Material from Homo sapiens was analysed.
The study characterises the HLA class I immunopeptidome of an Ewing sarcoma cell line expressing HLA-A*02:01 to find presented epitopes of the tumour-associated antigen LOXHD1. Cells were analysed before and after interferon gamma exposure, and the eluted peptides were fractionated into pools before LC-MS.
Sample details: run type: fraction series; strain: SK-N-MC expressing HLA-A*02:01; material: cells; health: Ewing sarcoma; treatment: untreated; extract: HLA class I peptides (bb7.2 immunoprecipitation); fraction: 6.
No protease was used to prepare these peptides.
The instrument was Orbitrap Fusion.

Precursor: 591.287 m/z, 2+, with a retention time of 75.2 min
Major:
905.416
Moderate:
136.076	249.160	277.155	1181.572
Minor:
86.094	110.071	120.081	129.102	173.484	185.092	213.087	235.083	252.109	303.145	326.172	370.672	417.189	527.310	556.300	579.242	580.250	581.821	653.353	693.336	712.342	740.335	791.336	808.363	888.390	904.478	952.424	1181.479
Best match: YIPDLYNHF, probability 0.99
Modifications: none
Backbone bonds with an ion: 6 of 8
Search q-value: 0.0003
Protein: Rab GTPase-activating protein 1 (RABGAP1, Q9Y3P9)
Species: Homo sapiens
Measured neutral mass: 1180.559 Da
Ion assignments:
  905.416 y7
  249.160 a2
  136.076 Y immonium
  277.155 b2
  808.363 y6
  213.087 int. PD
  693.336 y5
  110.071 H immonium
  740.335 int. PDLYNH
  303.145 y2
  888.390 y7-NH3
  580.250 y4
  120.081 F immonium
  326.172 int. IPD
  252.109 int. NH
  185.092 int. PD-CO
  417.189 y3
  791.336 y6-NH3